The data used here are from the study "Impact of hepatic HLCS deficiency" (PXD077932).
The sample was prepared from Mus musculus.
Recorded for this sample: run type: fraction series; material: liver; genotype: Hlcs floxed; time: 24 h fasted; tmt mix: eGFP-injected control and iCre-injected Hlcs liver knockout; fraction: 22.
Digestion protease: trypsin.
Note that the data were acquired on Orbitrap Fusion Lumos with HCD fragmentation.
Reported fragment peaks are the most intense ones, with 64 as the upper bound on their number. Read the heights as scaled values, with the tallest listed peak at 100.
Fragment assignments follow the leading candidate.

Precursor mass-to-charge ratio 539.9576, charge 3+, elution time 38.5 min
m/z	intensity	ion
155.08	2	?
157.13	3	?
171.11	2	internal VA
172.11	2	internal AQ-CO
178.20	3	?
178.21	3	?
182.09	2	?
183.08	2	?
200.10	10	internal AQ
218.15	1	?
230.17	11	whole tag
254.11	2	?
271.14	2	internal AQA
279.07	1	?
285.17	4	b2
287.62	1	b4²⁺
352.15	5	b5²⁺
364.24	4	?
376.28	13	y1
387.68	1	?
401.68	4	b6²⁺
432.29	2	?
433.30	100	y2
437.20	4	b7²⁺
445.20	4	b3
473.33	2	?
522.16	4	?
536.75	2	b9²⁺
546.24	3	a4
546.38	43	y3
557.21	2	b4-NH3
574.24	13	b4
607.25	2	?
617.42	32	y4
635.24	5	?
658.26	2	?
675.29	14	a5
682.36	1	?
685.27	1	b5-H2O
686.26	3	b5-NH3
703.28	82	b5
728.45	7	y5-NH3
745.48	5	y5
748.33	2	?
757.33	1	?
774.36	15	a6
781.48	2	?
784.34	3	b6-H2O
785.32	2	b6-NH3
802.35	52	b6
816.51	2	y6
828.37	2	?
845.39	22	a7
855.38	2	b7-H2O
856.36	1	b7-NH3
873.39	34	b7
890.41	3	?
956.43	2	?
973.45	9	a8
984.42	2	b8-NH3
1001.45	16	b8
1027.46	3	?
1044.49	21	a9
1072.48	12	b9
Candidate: RQC(+57.02)EEVAQALGK(+229.16)
Conf.: 0.99
Modifications: carbamidomethylation on C3 and a TMT 6/10/11-plex tag on K12
Elemental formula: C64[13C]4H117N20[15N]O22S
Theoretical neutral mass: 1616.8507 Da
Precursor mass error: +0.1 ppm
Taxon: Mus musculus
Measured neutral mass: 1616.851 Da
Order not fixed by the main ion series: R1-Q2